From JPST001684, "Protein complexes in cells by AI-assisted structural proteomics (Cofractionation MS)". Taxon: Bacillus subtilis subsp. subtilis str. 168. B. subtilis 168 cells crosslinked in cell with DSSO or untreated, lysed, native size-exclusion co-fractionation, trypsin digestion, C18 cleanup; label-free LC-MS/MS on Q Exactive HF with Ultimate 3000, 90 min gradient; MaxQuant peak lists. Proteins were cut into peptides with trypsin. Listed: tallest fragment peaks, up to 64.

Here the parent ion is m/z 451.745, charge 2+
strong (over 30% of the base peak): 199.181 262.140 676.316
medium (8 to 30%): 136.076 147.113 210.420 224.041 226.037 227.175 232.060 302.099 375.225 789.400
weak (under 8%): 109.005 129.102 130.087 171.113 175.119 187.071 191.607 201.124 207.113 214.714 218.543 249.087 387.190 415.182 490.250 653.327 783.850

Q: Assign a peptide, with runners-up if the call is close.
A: IIGEDIDK
Posterior probability: 0.99

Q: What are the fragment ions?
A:
* 147.113 = y1 +K
* 262.140 = y2 +D
* 375.225 = y3 +I
* 490.250 = y4 +D
* 676.316 = y6 +GE
* 789.400 = y7 +I
* 227.175 = b2 +II
* 129.102 = y1-H2O
* 130.087 = y1-NH3
* 199.181 = a2
* 171.113 = internal-IG
* 187.071 = internal-GE
* 302.099 = internal-GED
* 415.182 = internal-IGED

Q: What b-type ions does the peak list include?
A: b2.

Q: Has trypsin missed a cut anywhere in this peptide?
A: Missed sites: 0.

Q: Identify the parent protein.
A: Phosphoglucomutase (pgcA, P18159), residues 202 to 209.